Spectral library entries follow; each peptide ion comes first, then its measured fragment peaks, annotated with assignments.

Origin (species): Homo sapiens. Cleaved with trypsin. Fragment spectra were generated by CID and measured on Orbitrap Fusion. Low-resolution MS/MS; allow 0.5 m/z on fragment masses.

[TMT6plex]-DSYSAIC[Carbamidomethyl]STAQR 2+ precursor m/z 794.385
345.31	12	b1+
404.31	3	?
432.43	7	?
475.40	3	?
562.43	4	?
567.22	4	a3+
574.34	8	?
595.40	10	b3+
658.54	3	?
662.46	3	?
664.23	4	b4-H2O+
673.39	3	?
674.73	4	?
679.97	4	?
682.14	12	b4+
694.00	3	?
698.25	8	?
699.82	4	?
702.57	6	?
705.16	10	y6-NH3+
706.41	3	?
707.87	4	?
709.53	5	?
713.93	4	?
716.25	6	?
718.26	5	?
719.17	3	?
719.80	5	?
720.51	9	?
722.24	19	y6+
723.73	4	?
725.36	5	a5+
726.21	4	?
727.53	6	?
728.57	4	?
730.36	18	?
731.87	7	?
733.09	6	?
739.38	3	?
740.26	4	?
741.11	7	?
741.99	4	?
744.33	7	?
745.13	6	?
745.93	3	?
747.02	7	?
748.65	17	?
749.81	4	?
753.27	37	b5+
754.37	6	b5+ isotope
755.50	4	?
758.30	24	?
759.37	13	?
762.02	9	?
762.91	16	?
763.73	6	?
764.36	4	?
765.10	4	?
766.00	7	?
766.73	14	?
767.72	21	?
770.20	6	?
771.20	7	?
772.05	10	?
772.69	16	?
773.36	7	?
774.85	8	?
776.38	100	?
778.03	9	?
779.17	12	?
780.04	5	?
781.55	5	?
785.04	20	?
785.65	14	?
802.93	4	?
835.21	9	y7+
844.32	4	?
866.26	25	b6+
906.05	8	?
990.59	5	?
991.71	5	?
993.24	17	y9+
1026.08	5	?
1085.33	3	?
1113.28	5	b8+
1156.26	9	y10+
1196.30	3	?
1214.34	4	b9+
1243.29	26	y11+
1244.30	3	y11+ isotope
1285.35	5	b10+
1358.50	5	?
1413.58	8	b11+
1414.65	3	b11+ isotope
1415.72	5	?
1429.69	16	?
1430.63	14	?
1431.62	10	?
1432.71	10	?
1433.59	11	?
Assignment confidence: near certain, 99%